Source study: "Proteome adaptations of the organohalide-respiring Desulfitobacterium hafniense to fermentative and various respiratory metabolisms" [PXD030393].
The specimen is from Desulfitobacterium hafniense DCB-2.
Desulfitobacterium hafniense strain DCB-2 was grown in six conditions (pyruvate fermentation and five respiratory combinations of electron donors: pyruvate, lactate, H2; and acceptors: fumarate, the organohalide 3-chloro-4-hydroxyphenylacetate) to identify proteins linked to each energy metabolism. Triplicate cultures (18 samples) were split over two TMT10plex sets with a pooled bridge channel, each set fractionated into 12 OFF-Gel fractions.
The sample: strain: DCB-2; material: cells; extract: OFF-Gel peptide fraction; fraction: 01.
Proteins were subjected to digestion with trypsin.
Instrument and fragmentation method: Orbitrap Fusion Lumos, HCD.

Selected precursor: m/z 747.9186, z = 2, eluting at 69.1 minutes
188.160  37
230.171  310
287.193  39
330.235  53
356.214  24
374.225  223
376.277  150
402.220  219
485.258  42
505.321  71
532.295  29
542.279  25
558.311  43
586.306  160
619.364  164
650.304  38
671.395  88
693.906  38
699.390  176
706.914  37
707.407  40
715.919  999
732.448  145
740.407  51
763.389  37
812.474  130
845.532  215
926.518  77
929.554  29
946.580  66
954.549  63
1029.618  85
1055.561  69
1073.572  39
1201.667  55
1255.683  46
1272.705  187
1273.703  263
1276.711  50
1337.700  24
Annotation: {"376.277": "y1 +K(tmt)", "505.321": "y2 +E", "619.364": "y3 +N", "732.448": "y4 +I", "845.532": "y5 +I", "946.580": "y6 +T", "287.193": "b1 +(tmt)-G", "402.220": "b2 +D", "650.304": "b4 +M(ox)T", "763.389": "b5 +I", "929.554": "y6-NH3", "1029.618": "y7-CH4SO", "485.258": "b3-CH4SO", "586.306": "b4-CH4SO", "699.390": "b5-CH4SO", "812.474": "b6-CH4SO", "926.518": "b7-CH4SO", "1055.561": "b8-CH4SO", "374.225": "a2", "715.919": "parent-CH4SO 2+", "230.171": "cleaved tag"}
Potential peptides: {"(tmt)-GDM(ox)TIINEK(tmt)": "99%"}
Modifications: a TMT 6/10/11-plex tag on the N-terminus, oxidation on M3 and a TMT 6/10/11-plex tag on K9
Elemental formula: C58[13C]8H113N13[15N]2O21S
Error: +4.1 ppm
Share of listed intensity explained: 74%
Cleavages seen: 8 of 8
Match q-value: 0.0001
Stretches of unproven order: none